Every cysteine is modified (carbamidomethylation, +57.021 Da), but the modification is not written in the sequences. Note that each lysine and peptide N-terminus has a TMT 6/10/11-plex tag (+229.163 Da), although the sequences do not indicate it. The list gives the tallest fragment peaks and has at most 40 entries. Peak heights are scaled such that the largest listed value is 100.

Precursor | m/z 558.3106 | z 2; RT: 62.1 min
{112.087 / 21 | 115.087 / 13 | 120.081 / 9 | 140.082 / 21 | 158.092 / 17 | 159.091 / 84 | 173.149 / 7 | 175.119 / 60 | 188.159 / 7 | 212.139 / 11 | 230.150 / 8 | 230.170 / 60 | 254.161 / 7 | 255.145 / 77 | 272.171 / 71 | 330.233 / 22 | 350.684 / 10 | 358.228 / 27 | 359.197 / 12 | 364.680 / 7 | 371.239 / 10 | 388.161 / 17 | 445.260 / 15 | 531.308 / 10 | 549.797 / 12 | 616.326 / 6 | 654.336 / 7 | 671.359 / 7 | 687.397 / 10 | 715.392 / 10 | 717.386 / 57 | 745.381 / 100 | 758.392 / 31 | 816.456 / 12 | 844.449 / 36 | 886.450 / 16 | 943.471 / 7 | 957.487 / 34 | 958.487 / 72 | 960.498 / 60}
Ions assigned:
175.119,y1 +R
272.171,y2 +P
371.239,y3 +V
671.359,y5 +NW
758.392,y6 +S
358.228,b1 +Q
445.260,b2 +S
745.381,b4 +NW
844.449,b5 +V
158.092,y1-17
254.161,y2-18
255.145,y2-17
654.336,y5-17
330.233,a1
531.308,a3
717.386,a4
816.456,a5
549.797,parent-17^2
388.161,internal SNW
112.087,Imm-R-17
159.091,Imm-W
230.170,intact tag
Proposed sequence: QSNWVPR
P(correct): 0.98
Not ruled out: -
Error: -1.8 ppm; Share of listed intensity explained: 70%; Backbone bonds with an ion: 5 of 6; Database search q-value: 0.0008; Order taken from the database: N3-W4

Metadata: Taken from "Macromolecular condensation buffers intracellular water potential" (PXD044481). Sample species: Mus musculus. Experimental condition: material: primary lung fibroblasts; tmt channels: control, hypoosmotic, hyperosmotic, low temperature, high temperature (duplicates) mixed in one run. The proteins had been digested by trypsin. The peptide ions were fragmented by HCD; the mass spectrometer was Q Exactive.